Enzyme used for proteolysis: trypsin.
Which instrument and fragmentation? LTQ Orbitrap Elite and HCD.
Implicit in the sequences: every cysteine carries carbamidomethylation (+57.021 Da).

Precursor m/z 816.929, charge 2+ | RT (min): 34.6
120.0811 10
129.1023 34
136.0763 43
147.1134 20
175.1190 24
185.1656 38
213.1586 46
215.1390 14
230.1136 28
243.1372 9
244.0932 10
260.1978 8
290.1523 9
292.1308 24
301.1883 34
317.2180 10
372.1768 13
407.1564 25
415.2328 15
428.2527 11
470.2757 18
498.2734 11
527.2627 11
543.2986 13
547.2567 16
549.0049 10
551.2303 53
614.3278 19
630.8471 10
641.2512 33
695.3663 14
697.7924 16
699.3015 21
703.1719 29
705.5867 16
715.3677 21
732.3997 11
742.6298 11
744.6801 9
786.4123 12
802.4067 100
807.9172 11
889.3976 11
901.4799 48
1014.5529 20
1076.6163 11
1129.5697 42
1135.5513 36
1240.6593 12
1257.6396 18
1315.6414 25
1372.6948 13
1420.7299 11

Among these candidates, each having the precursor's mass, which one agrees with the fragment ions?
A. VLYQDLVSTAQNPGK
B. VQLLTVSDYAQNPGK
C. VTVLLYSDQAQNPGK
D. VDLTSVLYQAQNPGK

A, i.e. VLYQDLVSTAQNPGK. b and y ions matched: 14 for A, 5 for B, 5 for C and 5 for D.

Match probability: 99%
Ions assigned:
| m/z | ion |
|---|---|
| 147.11 | y1 +K |
| 301.19 | y3 +PG |
| 415.23 | y4 +N |
| 543.30 | y5 +Q |
| 614.33 | y6 +A |
| 715.37 | y7 +T |
| 802.41 | y8 +S |
| 901.48 | y9 +V |
| 1014.55 | y10 +L |
| 1129.57 | y11 +D |
| 1257.64 | y12 +Q |
| 1420.73 | y13 +Y |
| 213.16 | b2 +VL |
| 732.40 | b6 |
| 129.10 | y1-H2O |
| 1315.64 | b12-NH3 |
| 185.17 | a2 |
| 807.92 | prec-H2O²⁺ |
| 244.09 | QD internal |
| 292.13 | YQ internal |
| 407.16 | YQD internal |
| 136.08 | imm Y |